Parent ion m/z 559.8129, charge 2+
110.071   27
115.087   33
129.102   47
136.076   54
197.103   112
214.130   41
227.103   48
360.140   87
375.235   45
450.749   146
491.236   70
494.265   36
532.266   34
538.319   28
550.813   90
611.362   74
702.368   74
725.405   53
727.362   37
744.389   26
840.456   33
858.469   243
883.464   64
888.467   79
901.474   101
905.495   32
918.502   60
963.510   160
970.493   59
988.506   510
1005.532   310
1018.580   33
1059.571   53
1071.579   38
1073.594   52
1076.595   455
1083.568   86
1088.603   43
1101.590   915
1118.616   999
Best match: GRYNPRRSL, probability 0.99
PTMs: none; Calculated mass: 1117.6105 Da; Precursor mass error: +0.7 ppm; Intensity explained: 35%; Cleavages seen: 5 of 8; Protein match: DNA replication licensing factor MCM7 (MCM7, P33993); Species: Homo sapiens
Fragment assignments:
110.071   27 ?
115.087   33 ?
129.102   47 ?
136.076   54 imm Y
197.103   112 b2-NH3
214.130   41 b2
227.103   48 ?
360.140   87 ?
375.235   45 y3
450.749   146 b7²⁺
491.236   70 b4
494.265   36 b8²⁺
532.266   34 ?
538.319   28 ?
550.813   90 ?
611.362   74 y5-NH3
702.368   74 ?
725.405   53 y6-NH3
727.362   37 b6-NH3
744.389   26 b6
840.456   33 ?
858.469   243 ?
883.464   64 b7-NH3
888.467   79 y7-NH3
901.474   101 ?
905.495   32 y7
918.502   60 ?
963.510   160 ?
970.493   59 b8-NH3
988.506   510 ?
1005.532   310 ?
1018.580   33 ?
1059.571   53 ?
1071.579   38 ?
1073.594   52 ?
1076.595   455 ?
1083.568   86 ?
1088.603   43 ?
1101.590   915 ?
1118.616   999 prec

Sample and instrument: Organism(s): Homo sapiens. The experiment did not involve protease digestion of the sample. Mass spectrometer used: orbitrap.